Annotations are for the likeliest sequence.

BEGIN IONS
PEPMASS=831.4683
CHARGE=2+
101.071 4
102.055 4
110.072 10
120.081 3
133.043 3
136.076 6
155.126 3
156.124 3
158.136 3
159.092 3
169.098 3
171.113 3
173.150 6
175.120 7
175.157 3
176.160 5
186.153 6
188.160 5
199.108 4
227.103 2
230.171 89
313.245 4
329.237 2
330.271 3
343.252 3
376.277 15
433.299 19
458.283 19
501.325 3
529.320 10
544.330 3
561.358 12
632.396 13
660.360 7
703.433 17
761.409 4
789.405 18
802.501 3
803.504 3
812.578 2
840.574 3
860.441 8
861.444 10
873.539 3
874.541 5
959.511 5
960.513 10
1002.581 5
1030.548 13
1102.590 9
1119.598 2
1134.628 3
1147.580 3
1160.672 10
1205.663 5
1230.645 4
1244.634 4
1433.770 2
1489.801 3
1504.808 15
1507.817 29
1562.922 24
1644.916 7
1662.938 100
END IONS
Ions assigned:
- y1, 376.277
- y2, 433.299
- y3, 561.358
- y4, 632.396
- y5, 703.433
- y6, 802.501
- y7, 873.539
- y8, 1002.581
- b1, 458.283
- b2, 529.320
- b3, 660.360
- b4, 789.405
- b5, 860.441
- b6, 959.511
- b7, 1030.548
- y3-NH3, 544.330
- a2, 501.325
- a4, 761.409
- imm. Q, 101.071
- imm. E, 102.055
- tag ion, 230.171
Sequences that fit:
1. (+229.16)-K(+100.02)AMEAVAAQGK(+229.16)	0.90
Modified residues: a TMT 6/10/11-plex tag on the N-terminus, succinylation on K1 and a TMT 6/10/11-plex tag on K11
Molecular formula: C66[13C]8H126N16[15N]2O22S
Calculated mass: 1660.9224 Da
Error: -0.2 ppm
Cleavages seen: 10 of 10
Order taken from the database: none

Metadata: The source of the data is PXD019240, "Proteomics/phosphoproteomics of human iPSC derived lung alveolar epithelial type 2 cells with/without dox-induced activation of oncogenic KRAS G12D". The sample derives from Homo sapiens. The sample: strain: iPSC line with NKX2-1 GFP and SFTPC tdTomato reporters; material: iPSC-derived alveolar epithelial type 2 cells; genotype: doxycycline-inducible KRAS G12D in AAVS1; extract: whole proteome; tmt mix: doxycycline vs vehicle. The proteins underwent trypsin digestion. Measured on Q Exactive HF-X. The software merged each recognised isotope cluster into one peak at charge 1.